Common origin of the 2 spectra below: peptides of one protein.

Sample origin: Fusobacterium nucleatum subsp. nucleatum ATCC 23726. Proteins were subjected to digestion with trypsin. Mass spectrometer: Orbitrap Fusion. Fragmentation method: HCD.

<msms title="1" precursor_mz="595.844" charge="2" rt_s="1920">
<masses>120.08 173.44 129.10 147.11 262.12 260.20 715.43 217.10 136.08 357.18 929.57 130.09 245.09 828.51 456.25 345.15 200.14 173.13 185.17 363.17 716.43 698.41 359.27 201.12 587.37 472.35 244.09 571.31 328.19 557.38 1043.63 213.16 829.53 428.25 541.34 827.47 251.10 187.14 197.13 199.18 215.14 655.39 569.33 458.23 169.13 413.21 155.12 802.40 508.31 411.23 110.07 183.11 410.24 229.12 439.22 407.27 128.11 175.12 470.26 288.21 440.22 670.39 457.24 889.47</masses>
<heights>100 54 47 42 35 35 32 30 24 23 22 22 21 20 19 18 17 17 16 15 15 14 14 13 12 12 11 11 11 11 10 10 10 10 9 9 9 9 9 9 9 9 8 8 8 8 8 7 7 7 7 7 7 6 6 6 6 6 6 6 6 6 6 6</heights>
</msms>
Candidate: FNTLQDLVIK
Estimated probability: 99%
Ions assigned: 120.08 [F immonium]; 129.10 [y1-18]; 130.09 [y1-17]; 147.11 [y1]; 185.17 [LV-28 internal]; 187.14 [TL-28 internal]; 197.13 [TL-18 internal]; 201.12 [DL-28 internal]; 213.16 [LV internal]; 215.14 [TL internal]; 229.12 [DL internal]; 244.09 [QD internal]; 245.09 [b2-17]; 260.20 [y2]; 262.12 [b2]; 345.15 [b3-18]; 357.18 [LQD internal]; 359.27 [y3]; 363.17 [b3]; 456.25 [QDLV internal]; 457.24 [NTLQ internal]; 470.26 [LQDL internal]; 472.35 [y4]; 587.37 [y5]; 698.41 [y6-17]; 715.43 [y6]; 828.51 [y7]; 929.57 [y8]; 1043.63 [y9]

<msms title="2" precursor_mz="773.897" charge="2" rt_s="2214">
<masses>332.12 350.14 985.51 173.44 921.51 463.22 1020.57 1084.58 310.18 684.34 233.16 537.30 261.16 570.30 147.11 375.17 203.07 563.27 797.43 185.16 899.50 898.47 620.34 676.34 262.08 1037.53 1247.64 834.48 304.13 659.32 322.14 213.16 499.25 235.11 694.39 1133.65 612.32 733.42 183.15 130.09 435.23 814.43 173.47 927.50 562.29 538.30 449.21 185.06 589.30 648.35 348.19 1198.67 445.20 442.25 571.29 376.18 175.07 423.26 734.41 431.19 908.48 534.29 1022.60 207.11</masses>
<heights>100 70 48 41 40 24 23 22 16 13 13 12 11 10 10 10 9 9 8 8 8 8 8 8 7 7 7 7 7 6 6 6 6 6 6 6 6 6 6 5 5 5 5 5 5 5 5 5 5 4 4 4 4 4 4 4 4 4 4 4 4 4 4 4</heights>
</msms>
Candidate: DSFLVSTLM[Oxidation]NIYK
Estimated probability: 99%
Ions assigned: 130.09 [y1-17]; 147.11 [y1]; 175.07 [a2]; 185.06 [b2-18]; 185.16 [LV-28 internal]; 203.07 [b2]; 207.11 [SF-28 internal]; 213.16 [LV internal]; 233.16 [FL-28 internal]; 235.11 [SF internal]; 261.16 [FL internal]; 262.08 [M[Oxidation]N internal]; 310.18 [y2]; 322.14 [a3]; 332.12 [b3-18]; 348.19 [SFL internal]; 350.14 [b3]; 375.17 [LM[Oxidation]N internal]; 423.26 [y3]; 435.23 [a4]; 445.20 [b4-18]; 449.21 [STLM[Oxidation] internal]; 463.22 [b4]; 534.29 [a5]; 537.30 [y4]; 562.29 [b5]; 620.34 [y5-64]; 684.34 [y5]; 797.43 [y6]; 834.48 [y7-64]; 898.47 [y7]; 921.51 [y8-64]; 985.51 [y8]; 1084.58 [y9]; 1133.65 [y10-64]

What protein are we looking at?
Putative dipeptidase (pepD2, D5RFX7).

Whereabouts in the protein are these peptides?
FNTLQDLVIK (195-204), DSFLVSTLMNIYK (373-385).

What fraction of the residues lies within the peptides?
23 of the 452 residues, or 5%.